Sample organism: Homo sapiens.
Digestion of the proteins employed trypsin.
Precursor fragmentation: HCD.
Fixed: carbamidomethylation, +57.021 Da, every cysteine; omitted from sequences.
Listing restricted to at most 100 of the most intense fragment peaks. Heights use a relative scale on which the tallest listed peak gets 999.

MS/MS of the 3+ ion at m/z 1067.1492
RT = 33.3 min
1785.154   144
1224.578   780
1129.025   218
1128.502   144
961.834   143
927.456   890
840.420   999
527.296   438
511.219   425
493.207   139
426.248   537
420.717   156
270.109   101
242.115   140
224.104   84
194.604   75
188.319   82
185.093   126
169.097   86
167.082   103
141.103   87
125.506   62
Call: EGTPGSPSETPGPSPAGPAGDEPAESPSETPGPR
Match confidence: 0.60
Neutral mass: 3198.426 Da
Fragment assignments: 141.103: int PA-CO | 167.082: int SP-H2O | 169.097: int PA | 185.093: int SP | 224.104: int PGS-H2O | 242.115: int PGS | 270.109: b_3-H2O | 420.717: y_8++ | 426.248: y_4 | 511.219: b_6-H2O | 527.296: y_5 | 840.420: y_8 | 927.456: y_9 | 1129.025: y_24++ | 1224.578: y_12